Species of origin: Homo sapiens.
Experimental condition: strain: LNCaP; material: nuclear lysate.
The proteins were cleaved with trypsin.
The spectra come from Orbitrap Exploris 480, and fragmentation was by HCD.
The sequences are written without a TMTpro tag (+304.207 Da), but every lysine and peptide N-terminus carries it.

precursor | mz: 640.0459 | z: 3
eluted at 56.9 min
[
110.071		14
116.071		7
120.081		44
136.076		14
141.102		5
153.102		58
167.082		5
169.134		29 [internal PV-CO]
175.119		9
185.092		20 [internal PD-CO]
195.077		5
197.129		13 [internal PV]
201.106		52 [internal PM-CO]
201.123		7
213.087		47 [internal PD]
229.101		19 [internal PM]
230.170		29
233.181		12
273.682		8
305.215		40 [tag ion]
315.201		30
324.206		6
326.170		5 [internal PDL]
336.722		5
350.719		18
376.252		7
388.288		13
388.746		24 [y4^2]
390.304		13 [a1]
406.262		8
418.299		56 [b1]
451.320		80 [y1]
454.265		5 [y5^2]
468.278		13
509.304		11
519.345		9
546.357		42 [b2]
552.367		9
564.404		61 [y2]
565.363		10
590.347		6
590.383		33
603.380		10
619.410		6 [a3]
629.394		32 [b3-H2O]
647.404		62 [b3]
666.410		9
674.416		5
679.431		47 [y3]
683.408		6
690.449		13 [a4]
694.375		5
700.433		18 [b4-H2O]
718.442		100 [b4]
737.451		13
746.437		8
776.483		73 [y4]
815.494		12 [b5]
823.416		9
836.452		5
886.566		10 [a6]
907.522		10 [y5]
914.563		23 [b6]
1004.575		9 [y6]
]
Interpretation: LQTAPVPMPDLK
Confidence: very strong
Next best: none found
Mods: only the fixed ones
Molecular formula: C75[13C]14H150N16[15N]4O23S
Calculated mass: 1917.1255 Da
Error: -5.0 ppm
Matched intensity: 67%
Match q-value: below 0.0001
Protein match: Microtubule-associated protein tau (MAPT, P10636)
Location: 560-571
Species: Homo sapiens
Observed mass: 1917.116 Da